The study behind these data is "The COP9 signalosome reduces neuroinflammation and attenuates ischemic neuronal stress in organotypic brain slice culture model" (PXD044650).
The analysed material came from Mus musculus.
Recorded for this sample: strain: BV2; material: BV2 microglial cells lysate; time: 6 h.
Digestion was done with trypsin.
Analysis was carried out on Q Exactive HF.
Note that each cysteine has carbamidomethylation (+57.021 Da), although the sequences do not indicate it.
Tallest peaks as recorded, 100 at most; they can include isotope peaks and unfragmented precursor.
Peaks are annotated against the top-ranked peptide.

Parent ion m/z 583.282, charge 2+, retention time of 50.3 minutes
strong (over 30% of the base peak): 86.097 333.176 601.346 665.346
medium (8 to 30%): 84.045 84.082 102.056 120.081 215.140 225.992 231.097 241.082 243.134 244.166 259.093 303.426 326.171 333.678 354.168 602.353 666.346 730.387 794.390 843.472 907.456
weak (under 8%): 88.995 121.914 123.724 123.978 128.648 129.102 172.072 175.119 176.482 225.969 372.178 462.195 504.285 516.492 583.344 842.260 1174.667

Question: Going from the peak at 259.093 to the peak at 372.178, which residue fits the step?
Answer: The spacing comes out at 113.085. That corresponds to leucine or isoleucine (L/I), residue mass 113.084.

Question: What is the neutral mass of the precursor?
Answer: 1164.549 Da, the result of (m/z minus 1.00728) times 2.

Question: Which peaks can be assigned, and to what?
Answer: 175.119 -> y1, 665.346 -> y5, 333.176 -> y5²⁺, 794.390 -> y6, 259.093 -> b2, 372.178 -> b3, 601.346 -> y5-CH4SO, 730.387 -> y6-CH4SO, 843.472 -> y7-CH4SO, 241.082 -> b2-H2O, 354.168 -> b3-H2O, 102.056 -> a1, 231.097 -> a2, 215.140 -> internal EL-CO, 243.134 -> internal EL, 84.045 -> immonium E-H2O, 86.097 -> immonium L/I, 120.081 -> immonium F, 333.678 -> y5²⁺ 13C, 602.353 -> y5-CH4SO 13C, 666.346 -> y5 13C

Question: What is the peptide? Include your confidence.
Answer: EELEPM(+15.99)VFR
Posterior probability: 99%
Other possibilities: nothing close

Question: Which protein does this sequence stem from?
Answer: Prolyl endopeptidase (Prep, Q9QUR6), residues 415 to 423.

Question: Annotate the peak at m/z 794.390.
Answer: The signal at m/z 794.390 is annotated y6: the last 6 residues (EPMVFR), charge 1+.